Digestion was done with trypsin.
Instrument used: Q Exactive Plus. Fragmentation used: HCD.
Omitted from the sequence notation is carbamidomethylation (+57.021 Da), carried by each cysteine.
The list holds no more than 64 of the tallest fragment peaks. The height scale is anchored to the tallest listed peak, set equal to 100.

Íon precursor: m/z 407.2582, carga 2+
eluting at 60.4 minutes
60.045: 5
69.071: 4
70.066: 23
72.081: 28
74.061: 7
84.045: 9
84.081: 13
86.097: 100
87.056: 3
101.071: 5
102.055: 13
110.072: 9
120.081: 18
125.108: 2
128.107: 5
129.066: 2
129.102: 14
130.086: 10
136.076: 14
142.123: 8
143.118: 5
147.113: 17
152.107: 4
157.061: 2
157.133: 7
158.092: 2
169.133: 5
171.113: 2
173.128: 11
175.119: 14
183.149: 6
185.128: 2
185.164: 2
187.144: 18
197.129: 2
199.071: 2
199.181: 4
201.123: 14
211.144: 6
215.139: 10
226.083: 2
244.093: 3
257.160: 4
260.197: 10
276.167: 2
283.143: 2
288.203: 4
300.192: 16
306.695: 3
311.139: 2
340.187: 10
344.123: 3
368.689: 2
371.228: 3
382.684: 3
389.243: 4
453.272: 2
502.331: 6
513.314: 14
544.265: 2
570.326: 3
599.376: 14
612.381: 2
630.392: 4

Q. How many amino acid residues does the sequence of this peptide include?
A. It has 7 residues.

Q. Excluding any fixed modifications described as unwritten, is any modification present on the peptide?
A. No modification to report.

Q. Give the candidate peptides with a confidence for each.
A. LTPLELK, confident, 98%

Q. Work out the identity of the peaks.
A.
86.097,immonium L/I
70.066,immonium P
187.144,a(2)
147.113,y(1)
300.192,y(5)++
599.376,y(5)
129.102,y(1)-H2O
102.055,immonium E
84.081,immonium K-NH3
260.197,y(2)
340.187,internal PLE
130.086,y(1)-NH3
215.139,b(2)
84.045,immonium E-H2O
74.061,immonium T
183.149,internal PL-CO
211.144,internal PL
389.243,y(3)
371.228,y(3)-H2O
197.129,b(2)-H2O
453.272,internal PLEL

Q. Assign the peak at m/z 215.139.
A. The peak at m/z 215.139 is the ion b(2), which here means the first 2 residues (LT), charge 1+.

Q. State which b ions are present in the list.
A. b2.

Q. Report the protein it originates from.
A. Bifunctional 3'-phosphoadenosine 5'-phosphosulfate synthase 2 (PAPSS2, O95340), residues 388 to 394 (other genes whose proteins hold it: 2).

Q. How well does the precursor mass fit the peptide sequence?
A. Error in ppm: +1.3 (calculated m/z 407.2577).